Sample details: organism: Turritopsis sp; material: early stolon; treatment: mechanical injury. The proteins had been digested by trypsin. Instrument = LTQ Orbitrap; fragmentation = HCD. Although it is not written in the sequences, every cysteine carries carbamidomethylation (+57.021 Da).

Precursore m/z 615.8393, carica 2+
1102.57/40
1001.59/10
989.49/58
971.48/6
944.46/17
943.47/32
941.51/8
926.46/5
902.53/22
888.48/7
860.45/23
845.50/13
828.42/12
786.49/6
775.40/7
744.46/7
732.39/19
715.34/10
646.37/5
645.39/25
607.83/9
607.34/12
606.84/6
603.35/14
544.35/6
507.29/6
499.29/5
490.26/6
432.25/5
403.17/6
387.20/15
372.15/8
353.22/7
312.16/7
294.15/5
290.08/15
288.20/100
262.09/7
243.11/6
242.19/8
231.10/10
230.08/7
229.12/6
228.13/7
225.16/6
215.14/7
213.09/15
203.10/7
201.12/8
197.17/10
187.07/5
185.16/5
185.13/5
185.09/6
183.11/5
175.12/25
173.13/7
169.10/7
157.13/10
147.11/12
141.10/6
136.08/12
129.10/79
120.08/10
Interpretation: KLQ(+0.98)QEISDLR, probability 0.98
Modified residues: deamidation on Q3
Monoisotopic mass: 1229.6616 Da
Error: +2.0 ppm
Explained intensity: 44%
Observed mass: 1229.664 Da
Labelled peaks:
1102.57/40 <y9+>
1001.59/10 <?>
989.49/58 <y8+>
971.48/6 <y8-H2O+>
944.46/17 <?>
943.47/32 <b8+>
941.51/8 <?>
926.46/5 <?>
902.53/22 <?>
888.48/7 <?>
860.45/23 <y7+>
845.50/13 <?>
828.42/12 <?>
786.49/6 <?>
775.40/7 <?>
744.46/7 <?>
732.39/19 <y6+>
715.34/10 <?>
646.37/5 <?>
645.39/25 <?>
607.83/9 <?>
607.34/12 <?>
606.84/6 <prec-H2O++>
603.35/14 <y5+>
544.35/6 <?>
507.29/6 <?>
499.29/5 <b4+>
490.26/6 <y4+>
432.25/5 <?>
403.17/6 <?>
387.20/15 <?>
372.15/8 <?>
353.22/7 <b3-H2O+>
312.16/7 <?>
294.15/5 <?>
290.08/15 <?>
288.20/100 <y2+>
262.09/7 <?>
243.11/6 <?>
242.19/8 <b2+>
231.10/10 <?>
230.08/7 <?>
229.12/6 <int. DL>
228.13/7 <?>
225.16/6 <b2-NH3+>
215.14/7 <?>
213.09/15 <?>
203.10/7 <?>
201.12/8 <int. IS>
197.17/10 <?>
187.07/5 <?>
185.16/5 <?>
185.13/5 <?>
185.09/6 <?>
183.11/5 <int. IS-H2O>
175.12/25 <y1+>
173.13/7 <int. IS-CO>
169.10/7 <?>
157.13/10 <?>
147.11/12 <?>
141.10/6 <?>
136.08/12 <?>
129.10/79 <?>
120.08/10 <?>